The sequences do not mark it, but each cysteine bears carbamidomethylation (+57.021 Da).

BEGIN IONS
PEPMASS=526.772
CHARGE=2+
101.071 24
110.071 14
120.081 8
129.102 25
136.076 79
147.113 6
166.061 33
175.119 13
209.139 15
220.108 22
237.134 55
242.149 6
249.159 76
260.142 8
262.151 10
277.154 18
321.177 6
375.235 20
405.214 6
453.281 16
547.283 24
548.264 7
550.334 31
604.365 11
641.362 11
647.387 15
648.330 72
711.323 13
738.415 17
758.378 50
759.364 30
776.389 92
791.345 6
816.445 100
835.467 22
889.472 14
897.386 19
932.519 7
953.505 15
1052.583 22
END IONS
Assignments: y7 at 776.389, imm Y at 136.076, a2 at 249.159, y6 at 648.330, y7-H2O at 758.378, y7-NH3 at 759.364, y5 at 547.283, imm Q at 101.071, y3 at 375.235, b2 at 277.154, y8 at 889.472, y1 at 175.119, y2 at 262.151, b3 at 405.214, internal LQ at 242.149
What it could be:
1. YLQTGDISR (0.99)
Elemental formula: C45H73N13O16
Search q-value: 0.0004
Measured neutral mass: 1051.529 Da

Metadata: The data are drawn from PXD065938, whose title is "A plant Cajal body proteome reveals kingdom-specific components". The sample was taken from Nicotiana benthamiana. Sample conditions: material: leaf nuclear fractions and isolated Cajal bodies; extract: fluorescence-activated sorted nuclei and particles, crosslink reversed; method: label-free, Orbitrap Exploris 480, top20 HCD; pooled peak list. The sample was digested using trypsin. Processing: isotope clusters collapsed and converted to charge 1; other peaks left as measured.